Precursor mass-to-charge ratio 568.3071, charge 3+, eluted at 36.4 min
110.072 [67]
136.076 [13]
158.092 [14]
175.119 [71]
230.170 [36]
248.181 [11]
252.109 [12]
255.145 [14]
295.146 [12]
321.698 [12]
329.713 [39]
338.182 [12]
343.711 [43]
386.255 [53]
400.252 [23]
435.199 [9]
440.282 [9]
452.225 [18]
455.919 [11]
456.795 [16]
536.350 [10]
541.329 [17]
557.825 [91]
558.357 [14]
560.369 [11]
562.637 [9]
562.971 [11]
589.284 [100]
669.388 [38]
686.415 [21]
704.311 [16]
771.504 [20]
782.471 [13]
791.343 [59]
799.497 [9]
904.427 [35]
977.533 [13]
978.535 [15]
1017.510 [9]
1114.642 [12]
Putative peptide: (tmt)-RATQILSDHNYR
Chance of being right: 99%
Modifications: a TMT 6/10/11-plex tag on the N-terminus; Formula: C70[13C]4H120N23[15N]O22; Monoisotopic mass: 1701.9114 Da; Precursor error: -7.0 ppm; Share of listed intensity explained: 81%; Bonds covered: 9 of 11; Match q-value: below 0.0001; Precursor neutral mass: 1701.899 Da; Residues the ladder does not order: R1-T3
Peak assignments:
imm. H: 110.072
imm. Y: 136.076
y1-17: 158.092
y1: 175.119
intact tag: 230.170
internal HN: 252.109
y4^2: 295.146
y2: 338.182
b4^2: 343.711
b5^2: 400.252
y3-17: 435.199
b2-17: 440.282
y3: 452.225
b6^2: 456.795
b3-17: 541.329
b8^2: 557.825
b3: 558.357
precursor-17^3: 562.637
precursor-17^3 13C: 562.971
y4: 589.284
b4-17: 669.388
b4: 686.415
y5: 704.311
a5: 771.504
b5-17: 782.471
y6: 791.343
b5: 799.497
y7: 904.427
y8: 1017.510
b8: 1114.642

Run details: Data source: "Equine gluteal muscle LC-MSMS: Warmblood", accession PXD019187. Sample origin: Equus caballus. Experimental condition: strain: Warmblood; material: gluteus medius muscle; mixed groups: myofibrillar myopathy and control horses in one TMT10 set; extract: RIPA buffer protein extract, tryptic peptides. The proteins underwent trypsin digestion. The peptides were measured on Q Exactive HF.